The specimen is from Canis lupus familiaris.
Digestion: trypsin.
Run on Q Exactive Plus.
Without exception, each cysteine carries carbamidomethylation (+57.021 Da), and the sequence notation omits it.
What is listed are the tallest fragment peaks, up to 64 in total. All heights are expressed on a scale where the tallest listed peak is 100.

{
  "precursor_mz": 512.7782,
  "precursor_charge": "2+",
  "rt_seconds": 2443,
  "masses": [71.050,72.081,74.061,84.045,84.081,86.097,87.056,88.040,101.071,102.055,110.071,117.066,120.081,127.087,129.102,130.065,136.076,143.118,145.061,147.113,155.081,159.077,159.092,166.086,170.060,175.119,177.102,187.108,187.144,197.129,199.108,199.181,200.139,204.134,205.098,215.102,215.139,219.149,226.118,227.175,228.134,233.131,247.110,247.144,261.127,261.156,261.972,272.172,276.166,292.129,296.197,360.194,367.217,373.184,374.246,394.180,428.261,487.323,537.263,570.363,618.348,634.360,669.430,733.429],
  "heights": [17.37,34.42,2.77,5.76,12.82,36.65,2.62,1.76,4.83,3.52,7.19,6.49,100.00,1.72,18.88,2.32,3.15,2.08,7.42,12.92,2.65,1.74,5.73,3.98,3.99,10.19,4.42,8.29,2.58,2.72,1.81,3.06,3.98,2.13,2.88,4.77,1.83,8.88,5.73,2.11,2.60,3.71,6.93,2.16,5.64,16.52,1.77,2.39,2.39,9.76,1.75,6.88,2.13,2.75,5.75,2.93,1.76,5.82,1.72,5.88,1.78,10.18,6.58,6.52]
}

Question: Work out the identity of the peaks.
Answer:
ion	m/z
y1 +K	147.113
y2 +N	261.156
y4 +LL	487.323
y5 +M(ox)	634.360
y6 +V	733.429
y6 2+	367.217
b2 +SG	145.061
b3 +F	292.129
y1-H2O	129.102
y5-CH4SO	570.363
y6-CH4SO	669.430
b4-H2O	373.184
a2	117.066
int GF-CO	177.102
int LL-CO	199.181
int LN-CO	200.139
int GF	205.098
int FV-CO	219.149
int LL	227.175
int LN	228.134
int M(ox)L-CO	233.131
int VM(ox)	247.110
int FV	247.144
int M(ox)L	261.127
int VM(ox)L	360.194
int FVM(ox)	394.180
imm. V	72.081
imm. K-NH3	84.081
imm. L/I	86.097
imm. N	87.056
imm. F	120.081

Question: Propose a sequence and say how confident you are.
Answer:
- SGFVM(ox)LLNK (very high, 99%)

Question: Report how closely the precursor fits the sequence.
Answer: m/z calculated: 512.7784. Resulting error: -0.4 ppm.

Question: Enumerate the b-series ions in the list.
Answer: b2 and b3.

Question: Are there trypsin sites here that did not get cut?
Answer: None present.

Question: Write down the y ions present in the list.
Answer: y1, y2, y4, y5 and y6.